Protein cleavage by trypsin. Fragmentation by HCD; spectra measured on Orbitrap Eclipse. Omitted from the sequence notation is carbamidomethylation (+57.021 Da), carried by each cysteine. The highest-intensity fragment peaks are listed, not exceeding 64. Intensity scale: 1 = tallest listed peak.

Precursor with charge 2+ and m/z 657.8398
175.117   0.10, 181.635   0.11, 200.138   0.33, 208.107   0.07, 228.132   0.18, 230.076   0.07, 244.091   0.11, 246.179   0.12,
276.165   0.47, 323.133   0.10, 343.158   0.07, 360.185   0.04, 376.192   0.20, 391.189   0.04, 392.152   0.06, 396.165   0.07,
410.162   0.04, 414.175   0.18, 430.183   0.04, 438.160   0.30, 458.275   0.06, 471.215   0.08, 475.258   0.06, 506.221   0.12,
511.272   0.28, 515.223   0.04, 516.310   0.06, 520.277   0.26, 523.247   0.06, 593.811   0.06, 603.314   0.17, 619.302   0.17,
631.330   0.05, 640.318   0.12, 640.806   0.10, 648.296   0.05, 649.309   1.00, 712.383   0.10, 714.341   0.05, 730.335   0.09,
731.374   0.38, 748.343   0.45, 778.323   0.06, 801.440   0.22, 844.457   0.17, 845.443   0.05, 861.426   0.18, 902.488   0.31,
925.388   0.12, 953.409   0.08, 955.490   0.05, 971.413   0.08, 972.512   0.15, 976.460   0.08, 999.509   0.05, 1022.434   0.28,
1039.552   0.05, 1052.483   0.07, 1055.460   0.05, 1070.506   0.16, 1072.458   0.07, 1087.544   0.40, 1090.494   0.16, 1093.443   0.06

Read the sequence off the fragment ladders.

The precursor sits at m/z 657.8398 with charge 2+, so the neutral mass is 1313.665 Da.

The y-ion series, read from the C-terminus, with a start of 19.018 (water plus a proton):
y1 175.117: +156.099 = R
y3 376.192: +201.075 = a gap, perhaps N + S
y4 475.258: +99.066 = V
y5 603.314: +128.056 = Q
y6 731.374: +128.060 = Q
y7 844.457: +113.083 = L/I
y8 972.512: +128.055 = Q
y9 1087.544: +115.032 = D
Gap between the last y ion and the whole peptide (MH+): 227.13 = a gap, perhaps A + R, or L/I + N, or Q + V

b-ion ladder, read starting at the N-terminus, from a single proton (1.007):
b2 228.132: +227.125 = a gap, perhaps A + R, or L/I + N, or Q + V
b3 343.158: +115.026 = D
b4 471.215: +128.057 = Q

These singly charged ions give only part of the sequence: <227.125>DQLQQV<201.075>R. Mass does not tell L from I, so L stands for either.

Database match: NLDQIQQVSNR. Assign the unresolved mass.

227.125 Da is NL, whose residues add up to 227.127.
201.075 Da is SN, whose residues add up to 201.075.
Total: 1313.669 Da calculated, 1313.665 Da from the precursor.

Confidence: 0.99
Peak assignments: y(9) = 1087.544; y(6) = 731.374; a(2) = 200.138; y(3) = 376.192; b(2) = 228.132; y(7) = 844.457; y(5) = 603.314; y(9)-NH3 = 1070.506; y(8) = 972.512; y(1) = 175.117; b(4) = 471.215; b(3) = 343.158; y(4) = 475.258; y(8)-NH3 = 955.490; y(6)-NH3 = 714.341
Probable co-eluting peptide: QPNDIELDDTR, charge 2, m/z 658.31; its peaks: y(2) = 276.165; y(3) = 391.189; y(5) = 619.302; y(6) = 748.343; y(7) = 861.426; y(9) = 1090.494